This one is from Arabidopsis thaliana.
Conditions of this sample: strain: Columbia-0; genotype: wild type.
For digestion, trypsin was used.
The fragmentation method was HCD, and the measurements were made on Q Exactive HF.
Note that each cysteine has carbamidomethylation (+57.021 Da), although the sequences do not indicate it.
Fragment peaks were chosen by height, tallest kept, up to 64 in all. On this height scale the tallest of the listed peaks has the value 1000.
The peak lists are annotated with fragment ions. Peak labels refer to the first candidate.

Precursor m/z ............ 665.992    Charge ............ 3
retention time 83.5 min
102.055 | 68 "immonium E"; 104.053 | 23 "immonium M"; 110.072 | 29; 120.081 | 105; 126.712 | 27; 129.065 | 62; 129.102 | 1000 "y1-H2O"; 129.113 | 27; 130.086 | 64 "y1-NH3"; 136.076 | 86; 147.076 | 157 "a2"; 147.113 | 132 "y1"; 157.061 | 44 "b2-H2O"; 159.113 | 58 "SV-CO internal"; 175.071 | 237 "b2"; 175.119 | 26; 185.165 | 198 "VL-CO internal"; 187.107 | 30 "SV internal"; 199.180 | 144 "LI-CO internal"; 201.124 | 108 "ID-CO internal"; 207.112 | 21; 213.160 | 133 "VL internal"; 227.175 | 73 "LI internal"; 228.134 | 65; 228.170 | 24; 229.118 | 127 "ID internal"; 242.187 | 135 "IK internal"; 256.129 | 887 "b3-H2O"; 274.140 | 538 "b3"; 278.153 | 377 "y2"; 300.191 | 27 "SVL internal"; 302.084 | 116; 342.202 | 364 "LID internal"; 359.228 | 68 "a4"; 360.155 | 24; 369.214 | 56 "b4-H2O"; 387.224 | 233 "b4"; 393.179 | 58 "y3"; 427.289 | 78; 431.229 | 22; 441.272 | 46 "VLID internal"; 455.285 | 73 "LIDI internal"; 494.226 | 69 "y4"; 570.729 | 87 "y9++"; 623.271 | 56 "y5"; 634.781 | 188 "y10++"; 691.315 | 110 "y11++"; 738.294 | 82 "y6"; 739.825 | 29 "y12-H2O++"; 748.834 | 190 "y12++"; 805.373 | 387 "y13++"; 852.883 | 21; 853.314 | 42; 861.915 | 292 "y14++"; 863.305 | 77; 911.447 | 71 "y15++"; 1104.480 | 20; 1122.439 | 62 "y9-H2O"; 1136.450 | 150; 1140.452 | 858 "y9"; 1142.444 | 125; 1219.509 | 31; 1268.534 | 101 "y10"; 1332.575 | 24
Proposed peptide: SSVLIDIKPW[Trp->Kynurenin]DDETDMK 90%
Modifications: oxidation to kynurenine on W10 | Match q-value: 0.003 | Stretches of unproven order: P9-D11